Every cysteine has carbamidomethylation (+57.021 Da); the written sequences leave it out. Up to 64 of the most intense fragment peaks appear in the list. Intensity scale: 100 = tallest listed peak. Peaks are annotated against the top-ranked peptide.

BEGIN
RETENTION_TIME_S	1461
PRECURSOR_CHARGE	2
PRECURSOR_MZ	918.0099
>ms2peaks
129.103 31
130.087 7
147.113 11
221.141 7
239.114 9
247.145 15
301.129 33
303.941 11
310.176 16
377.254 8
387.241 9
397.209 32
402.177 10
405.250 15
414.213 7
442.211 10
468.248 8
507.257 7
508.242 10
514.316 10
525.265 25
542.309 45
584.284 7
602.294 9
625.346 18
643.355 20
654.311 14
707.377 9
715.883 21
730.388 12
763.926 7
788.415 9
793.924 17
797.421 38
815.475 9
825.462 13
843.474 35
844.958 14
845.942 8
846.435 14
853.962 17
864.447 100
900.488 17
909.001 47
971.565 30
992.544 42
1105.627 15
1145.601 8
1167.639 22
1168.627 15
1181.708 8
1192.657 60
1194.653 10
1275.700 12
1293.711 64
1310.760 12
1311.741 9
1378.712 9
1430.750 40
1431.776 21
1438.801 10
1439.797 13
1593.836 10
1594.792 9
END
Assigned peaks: 129.103 = y(1)-H2O, 130.087 = y(1)-NH3, 147.113 = y(1), 239.114 = int HT, 301.129 = int YH, 310.176 = y(2), 377.254 = a(3), 387.241 = b(3)-H2O, 397.209 = y(3), 402.177 = int YHT, 405.250 = b(3), 414.213 = int IYH, 468.248 = int PLEQ, 507.257 = y(4)-H2O, 508.242 = y(4)-NH3, 514.316 = a(4), 525.265 = y(4), 542.309 = b(4), 625.346 = b(5)-H2O, 643.355 = b(5), 654.311 = y(5), 707.377 = y(12)-NH3++, 715.883 = y(12)++, 730.388 = b(6), 788.415 = y(13)-H2O++, 797.421 = y(13)++, 815.475 = a(7), 825.462 = b(7)-H2O, 843.474 = b(7), 844.958 = b(14)++, 846.435 = y(7)-H2O, 853.962 = y(14)++, 864.447 = y(7), 909.001 = precursor-H2O++, 971.565 = b(8), 992.544 = y(8), 1105.627 = y(9), 1181.708 = b(10), 1192.657 = y(10), 1275.700 = y(11)-H2O, 1293.711 = y(11), 1310.760 = b(11), 1430.750 = y(12), 1438.801 = b(12), 1439.797 = b(12) iso1, 1593.836 = y(13)
Putative peptide: KIYHTSIKPLEQSYK
Estimated probability: 0.99
Chemical formula: C85H135N21O24; Calculated mass: 1833.9989 Da; Intensity explained: 83%; Bond coverage: 13 of 14; Protein: Sarcalumenin (Srl, Q7TQ48); Protein positions: 61-75; Neutral mass: 1834.005 Da; Residues the ladder does not order: P9-L10

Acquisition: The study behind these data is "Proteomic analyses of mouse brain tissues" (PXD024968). The sample material stems from Mus musculus. The peptides come from proteins digested with trypsin. Instrument = Q Exactive HF; fragmentation = HCD.